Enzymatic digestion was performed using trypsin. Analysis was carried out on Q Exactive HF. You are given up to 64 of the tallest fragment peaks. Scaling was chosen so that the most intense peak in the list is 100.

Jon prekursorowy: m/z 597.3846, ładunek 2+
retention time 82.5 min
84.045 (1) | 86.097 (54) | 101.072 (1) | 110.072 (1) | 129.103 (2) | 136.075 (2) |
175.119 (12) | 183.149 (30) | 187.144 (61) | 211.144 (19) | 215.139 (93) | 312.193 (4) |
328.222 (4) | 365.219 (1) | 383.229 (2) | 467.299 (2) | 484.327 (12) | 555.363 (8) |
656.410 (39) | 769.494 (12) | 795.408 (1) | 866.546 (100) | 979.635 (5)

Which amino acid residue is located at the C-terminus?
Arginine, i.e. R.

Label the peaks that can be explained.
m/z 86.097: imm(L/I)
m/z 175.119: y1
m/z 183.149: internal-IP-CO
m/z 187.144: a2
m/z 211.144: internal-IP
m/z 215.139: b2
m/z 312.193: internal-PLT
m/z 328.222: b3
m/z 383.229: internal-PLTA
m/z 467.299: y4-NH3
m/z 484.327: y4
m/z 555.363: y5
m/z 656.410: y6
m/z 769.494: y7
m/z 866.546: y8
m/z 979.635: y9

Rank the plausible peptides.
  TLIPLTAPLVR (0.99)

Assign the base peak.
Peak at m/z 866.546, assigned y8: the last 8 residues (PLTAPLVR), charge 1+.

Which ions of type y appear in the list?
y1, y4, y5, y6, y7, y8 and y9.